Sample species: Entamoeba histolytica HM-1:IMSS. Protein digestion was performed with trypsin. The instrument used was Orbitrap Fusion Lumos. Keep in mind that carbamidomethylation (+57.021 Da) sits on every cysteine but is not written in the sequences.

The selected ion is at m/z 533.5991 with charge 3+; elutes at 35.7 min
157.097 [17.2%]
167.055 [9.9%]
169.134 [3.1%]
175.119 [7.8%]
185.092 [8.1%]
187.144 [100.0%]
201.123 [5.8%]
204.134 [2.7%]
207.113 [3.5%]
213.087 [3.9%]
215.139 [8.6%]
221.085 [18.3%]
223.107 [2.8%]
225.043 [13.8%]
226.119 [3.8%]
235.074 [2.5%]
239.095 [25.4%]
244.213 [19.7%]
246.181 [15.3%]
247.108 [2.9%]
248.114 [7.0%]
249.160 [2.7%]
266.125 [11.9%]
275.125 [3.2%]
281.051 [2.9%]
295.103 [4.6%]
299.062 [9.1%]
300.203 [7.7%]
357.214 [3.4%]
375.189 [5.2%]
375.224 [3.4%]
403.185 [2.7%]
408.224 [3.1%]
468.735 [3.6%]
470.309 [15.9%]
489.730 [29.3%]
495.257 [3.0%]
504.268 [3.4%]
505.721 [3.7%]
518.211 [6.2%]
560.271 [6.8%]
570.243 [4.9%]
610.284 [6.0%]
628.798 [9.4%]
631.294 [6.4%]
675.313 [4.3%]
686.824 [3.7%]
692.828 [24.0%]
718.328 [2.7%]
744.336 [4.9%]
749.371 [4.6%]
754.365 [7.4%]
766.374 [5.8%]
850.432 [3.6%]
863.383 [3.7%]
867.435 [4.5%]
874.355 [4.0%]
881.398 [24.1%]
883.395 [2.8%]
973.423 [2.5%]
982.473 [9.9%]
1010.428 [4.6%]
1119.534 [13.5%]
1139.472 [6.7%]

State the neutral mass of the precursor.
First m/z − 1.00728, then × 3: 1597.775 Da.

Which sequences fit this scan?
TIGAHHDISYEEVK (99%)

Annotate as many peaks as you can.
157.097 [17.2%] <none>
167.055 [9.9%] <none>
169.134 [3.1%] <none>
175.119 [7.8%] <none>
185.092 [8.1%] <none>
187.144 [100.0%] <a2>
201.123 [5.8%] <none>
204.134 [2.7%] <none>
207.113 [3.5%] <none>
213.087 [3.9%] <none>
215.139 [8.6%] <b2>
221.085 [18.3%] <none>
223.107 [2.8%] <none>
225.043 [13.8%] <none>
226.119 [3.8%] <none>
235.074 [2.5%] <none>
239.095 [25.4%] <none>
244.213 [19.7%] <none>
246.181 [15.3%] <y2>
247.108 [2.9%] <none>
248.114 [7.0%] <none>
249.160 [2.7%] <none>
266.125 [11.9%] <int(GAH)>
275.125 [3.2%] <none>
281.051 [2.9%] <none>
295.103 [4.6%] <none>
299.062 [9.1%] <none>
300.203 [7.7%] <none>
357.214 [3.4%] <y3-H2O>
375.189 [5.2%] <none>
375.224 [3.4%] <y3>
403.185 [2.7%] <int(GAHH)>
408.224 [3.1%] <none>
468.735 [3.6%] <none>
470.309 [15.9%] <none>
489.730 [29.3%] <none>
495.257 [3.0%] <none>
504.268 [3.4%] <y4>
505.721 [3.7%] <none>
518.211 [6.2%] <none>
560.271 [6.8%] <y9^2+>
570.243 [4.9%] <none>
610.284 [6.0%] <none>
628.798 [9.4%] <y10^2+>
631.294 [6.4%] <none>
675.313 [4.3%] <none>
686.824 [3.7%] <none>
692.828 [24.0%] <y12^2+>
718.328 [2.7%] <none>
744.336 [4.9%] <none>
749.371 [4.6%] <y13^2+>
754.365 [7.4%] <y6>
766.374 [5.8%] <none>
850.432 [3.6%] <none>
863.383 [3.7%] <none>
867.435 [4.5%] <none>
874.355 [4.0%] <none>
881.398 [24.1%] <none>
883.395 [2.8%] <none>
973.423 [2.5%] <none>
982.473 [9.9%] <y8>
1010.428 [4.6%] <none>
1119.534 [13.5%] <y9>
1139.472 [6.7%] <none>

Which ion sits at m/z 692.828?
Peak at m/z 692.828, assigned y12^2+: the last 12 residues (GAHHDISYEEVK), charge 2+.

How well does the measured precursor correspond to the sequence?
The theoretical m/z is 533.5985, which gives an error of +1.1 ppm.

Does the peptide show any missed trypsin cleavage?
No, none.

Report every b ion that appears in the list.
b2.